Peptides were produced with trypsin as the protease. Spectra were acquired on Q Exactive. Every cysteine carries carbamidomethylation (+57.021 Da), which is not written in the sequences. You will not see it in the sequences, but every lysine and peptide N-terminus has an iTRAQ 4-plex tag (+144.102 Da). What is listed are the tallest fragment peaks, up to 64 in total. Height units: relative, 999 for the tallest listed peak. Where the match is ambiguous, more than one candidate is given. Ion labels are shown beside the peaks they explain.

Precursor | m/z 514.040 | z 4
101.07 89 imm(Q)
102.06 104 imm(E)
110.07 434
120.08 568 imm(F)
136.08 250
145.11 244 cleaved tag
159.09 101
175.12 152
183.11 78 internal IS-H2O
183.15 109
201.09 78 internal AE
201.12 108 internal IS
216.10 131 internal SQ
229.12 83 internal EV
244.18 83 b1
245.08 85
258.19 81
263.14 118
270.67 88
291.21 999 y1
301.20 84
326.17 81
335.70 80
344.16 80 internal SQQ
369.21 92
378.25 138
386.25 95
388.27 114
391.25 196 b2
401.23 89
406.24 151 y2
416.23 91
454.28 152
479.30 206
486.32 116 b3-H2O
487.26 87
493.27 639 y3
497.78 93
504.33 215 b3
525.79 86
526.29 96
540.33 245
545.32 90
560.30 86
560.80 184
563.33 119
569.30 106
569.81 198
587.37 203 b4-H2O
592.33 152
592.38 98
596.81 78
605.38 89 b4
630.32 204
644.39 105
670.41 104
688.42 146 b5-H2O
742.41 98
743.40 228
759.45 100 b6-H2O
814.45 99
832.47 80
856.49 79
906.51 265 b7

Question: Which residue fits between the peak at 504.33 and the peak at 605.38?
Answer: The difference is 101.05, which corresponds to threonine (T), residue mass 101.05.

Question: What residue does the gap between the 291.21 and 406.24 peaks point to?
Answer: The gap equals 115.03 and corresponds to aspartate (D), which has a residue mass of 115.03.

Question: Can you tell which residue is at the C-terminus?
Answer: K = lysine.

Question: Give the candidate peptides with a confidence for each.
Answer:
#1 VFLTTAEVISQQVSDK, 0.99